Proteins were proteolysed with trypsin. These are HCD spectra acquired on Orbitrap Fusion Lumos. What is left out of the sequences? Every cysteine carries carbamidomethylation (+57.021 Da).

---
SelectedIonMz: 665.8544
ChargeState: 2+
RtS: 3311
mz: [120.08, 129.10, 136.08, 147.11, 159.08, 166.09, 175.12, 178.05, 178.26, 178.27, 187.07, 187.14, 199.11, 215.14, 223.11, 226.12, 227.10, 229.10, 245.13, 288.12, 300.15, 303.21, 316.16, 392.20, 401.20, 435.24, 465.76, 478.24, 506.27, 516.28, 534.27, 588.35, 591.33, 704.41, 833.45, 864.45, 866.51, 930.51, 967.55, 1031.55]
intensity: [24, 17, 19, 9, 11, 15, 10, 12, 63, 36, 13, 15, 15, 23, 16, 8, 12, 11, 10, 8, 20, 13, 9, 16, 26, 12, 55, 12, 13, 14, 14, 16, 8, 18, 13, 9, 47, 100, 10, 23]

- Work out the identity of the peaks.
  y1 +R (175.12), y4 +GVM[Oxidation] (478.24), y5 +L (591.33), y6 +L (704.41), y7 +E (833.45), y8 +P (930.51), y8(2+) (465.76), y9 +T (1031.55), y9(2+) (516.28), b2 +GE (187.07), b3 +I (300.15), b4 +T (401.20), y8-CH4SO (866.51), y9-CH4SO (967.55), a2 (159.08), IT-CO internal (187.14), TP internal (199.11), IT internal (215.14), PE internal (227.10)

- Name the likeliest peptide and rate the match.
  GEITPELLGVM[Oxidation]R
Reliability: very strong, 99%

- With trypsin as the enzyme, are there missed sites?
  None present.

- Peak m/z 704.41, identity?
  At m/z 704.41: y6, corresponding to the last 6 residues (LLGVMR), charge 1+.

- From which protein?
  Guanine nucleotide-binding protein G(z) subunit alpha (GNAZ, A0A096NRB0, Papio anubis), residues 118 to 129.

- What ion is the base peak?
  It is y8 at m/z 930.51: the last 8 residues (PELLGVMR), charge 1+.